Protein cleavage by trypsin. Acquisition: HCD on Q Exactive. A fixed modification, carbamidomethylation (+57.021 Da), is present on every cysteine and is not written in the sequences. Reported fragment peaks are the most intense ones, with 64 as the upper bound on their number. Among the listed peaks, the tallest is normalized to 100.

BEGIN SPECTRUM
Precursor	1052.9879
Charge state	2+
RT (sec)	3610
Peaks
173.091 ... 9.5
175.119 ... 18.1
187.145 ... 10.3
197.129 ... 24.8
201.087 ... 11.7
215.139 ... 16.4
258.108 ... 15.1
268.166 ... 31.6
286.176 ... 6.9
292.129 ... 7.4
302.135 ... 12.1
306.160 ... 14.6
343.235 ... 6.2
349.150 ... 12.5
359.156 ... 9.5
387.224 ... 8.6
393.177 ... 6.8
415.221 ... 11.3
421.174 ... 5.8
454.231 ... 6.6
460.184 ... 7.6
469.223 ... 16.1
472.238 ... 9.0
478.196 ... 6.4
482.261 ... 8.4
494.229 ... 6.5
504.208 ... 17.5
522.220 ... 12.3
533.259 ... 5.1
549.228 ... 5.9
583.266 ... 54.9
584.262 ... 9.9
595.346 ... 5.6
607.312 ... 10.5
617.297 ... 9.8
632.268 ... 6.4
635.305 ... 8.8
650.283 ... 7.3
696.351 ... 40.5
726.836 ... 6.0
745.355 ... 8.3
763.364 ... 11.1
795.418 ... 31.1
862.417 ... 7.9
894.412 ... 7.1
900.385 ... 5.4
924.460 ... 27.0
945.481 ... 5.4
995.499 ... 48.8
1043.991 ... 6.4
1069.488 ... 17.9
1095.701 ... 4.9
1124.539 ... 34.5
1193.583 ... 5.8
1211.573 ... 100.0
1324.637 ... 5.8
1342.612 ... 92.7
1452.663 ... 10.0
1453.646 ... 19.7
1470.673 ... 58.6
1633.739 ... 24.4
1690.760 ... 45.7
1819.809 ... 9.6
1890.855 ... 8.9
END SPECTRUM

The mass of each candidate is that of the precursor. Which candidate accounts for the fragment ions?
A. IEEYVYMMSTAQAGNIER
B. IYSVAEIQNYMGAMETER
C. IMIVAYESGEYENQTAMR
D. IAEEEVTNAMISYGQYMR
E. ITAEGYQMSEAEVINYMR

ITAEGYQMSEAEVINYMR, listed as E. A count of matched b and y ions gives 1 for A, 1 for B, 2 for C, 3 for D and 23 for E.

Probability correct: 99%
What each peak is: 173.091 = int TA | 175.119 = y1 | 187.145 = a2 | 197.129 = b2-H2O | 201.087 = int AE | 215.139 = b2 | 258.108 = int AEG | 268.166 = b3-H2O | 286.176 = b3 | 292.129 = int YQ | 302.135 = int TAE | 306.160 = y2 | 349.150 = int GYQ | 359.156 = int TAEG | 387.224 = a4 | 415.221 = b4 | 421.174 = int AEGY | 454.231 = b5-H2O | 469.223 = y3 | 472.238 = b5 | 478.196 = int EGYQ | 583.266 = y4 | 607.312 = a6 | 617.297 = b6-H2O | 635.305 = b6 | 696.351 = y5 | 726.836 = y12-H2O²⁺ | 745.355 = b7-H2O | 763.364 = b7 | 795.418 = y6 | 894.412 = b8 | 924.460 = y7 | 995.499 = y8 | 1043.991 = parent-H2O²⁺ | 1124.539 = y9 | 1211.573 = y10 | 1342.612 = y11 | 1452.663 = y12-H2O | 1453.646 = y12-NH3 | 1470.673 = y12 | 1633.739 = y13 | 1690.760 = y14 | 1819.809 = y15 | 1890.855 = y16